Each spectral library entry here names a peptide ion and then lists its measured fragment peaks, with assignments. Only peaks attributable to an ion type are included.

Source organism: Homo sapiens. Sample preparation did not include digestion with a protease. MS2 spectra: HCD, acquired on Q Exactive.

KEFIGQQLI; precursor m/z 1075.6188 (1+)
944.520  100 <b8>
927.497  22 <b8-NH3>
916.528  20 <a8>
831.436  58 <b7>
818.475  17 <y7>
814.410  24 <b7-NH3>
813.432  12 <b7-H2O>
703.377  43 <b6>
686.355  20 <b6-NH3>
671.415  14 <y6>
575.318  13 <b5>
518.298  50 <b4>
490.304  13 <a4>
427.230  23 <IGQQ internal>
314.145  14 <GQQ internal>
258.145  16 <b2>
86.097  27 <immonium L/I>
84.081  36 <immonium K-NH3>
Confidence in the match: confident, 99%

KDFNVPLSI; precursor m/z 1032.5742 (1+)
1015.553  5 <parent-NH3>
901.481  9 <b8>
814.444  11 <b7>
701.361  4 <b6>
604.309  100 <b5>
587.282  43 <b5-NH3>
586.298  6 <b5-H2O>
576.314  25 <a5>
528.340  5 <y5>
488.213  12 <b4-NH3>
476.213  7 <DFNV internal>
429.271  21 <y4>
391.197  4 <b3>
377.145  7 <DFN internal>
361.187  4 <FNV internal>
298.175  4 <PLS internal>
262.118  5 <FN internal>
244.129  7 <b2>
211.144  5 <PL internal>
183.149  6 <PL-CO internal>
86.097  7 <immonium L/I>
84.081  12 <immonium K-NH3>
Confidence in the match: confident, 99%